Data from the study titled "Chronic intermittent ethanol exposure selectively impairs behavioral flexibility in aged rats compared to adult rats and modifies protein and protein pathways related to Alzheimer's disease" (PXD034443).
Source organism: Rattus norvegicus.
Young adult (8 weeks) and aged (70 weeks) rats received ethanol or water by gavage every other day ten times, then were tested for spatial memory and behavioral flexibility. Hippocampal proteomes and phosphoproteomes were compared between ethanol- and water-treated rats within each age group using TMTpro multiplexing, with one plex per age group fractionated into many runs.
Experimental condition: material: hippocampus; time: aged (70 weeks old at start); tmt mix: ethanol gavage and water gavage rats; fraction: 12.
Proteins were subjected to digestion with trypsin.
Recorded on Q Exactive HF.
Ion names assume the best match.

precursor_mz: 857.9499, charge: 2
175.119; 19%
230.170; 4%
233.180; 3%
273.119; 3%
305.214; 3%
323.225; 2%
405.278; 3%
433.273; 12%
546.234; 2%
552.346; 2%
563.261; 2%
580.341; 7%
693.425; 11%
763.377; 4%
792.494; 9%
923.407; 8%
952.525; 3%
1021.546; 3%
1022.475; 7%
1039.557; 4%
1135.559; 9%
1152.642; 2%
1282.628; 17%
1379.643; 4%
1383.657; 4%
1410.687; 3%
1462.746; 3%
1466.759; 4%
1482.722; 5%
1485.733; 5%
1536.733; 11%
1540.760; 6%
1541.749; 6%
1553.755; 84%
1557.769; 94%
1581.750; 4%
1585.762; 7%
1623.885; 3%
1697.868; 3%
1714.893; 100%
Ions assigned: y1 at 175.12 | y2-NH3 at 273.12 | intact tag at 305.21 | a1 at 405.28 | b1 at 433.27 | y4-NH3 at 546.23 | a2 at 552.35 | y4 at 563.26 | b2 at 580.34 | b3 at 693.43 | y6 at 763.38 | b4 at 792.49 | y7 at 923.41 | b5 at 952.53 | b6-H2O at 1021.55 | y8 at 1022.48 | b6 at 1039.56 | y9 at 1135.56 | b7 at 1152.64 | y10 at 1282.63 | precursor at 1714.89
First choice: [TMTpro]-QFLVC[Carbamidomethyl]SIC[Carbamidomethyl]LDR - near certain
Mods: a TMTpro tag on the N-terminus, carbamidomethylation on C5 and carbamidomethylation on C8 | Chemical formula: C68[13C]7H124N18[15N]2O21S2 | Error: -0.8 ppm | Share of listed intensity explained: 47% | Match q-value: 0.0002 | Source protein: Tripartite motif-containing protein 3 (Trim3, O70277) | Species: Rattus norvegicus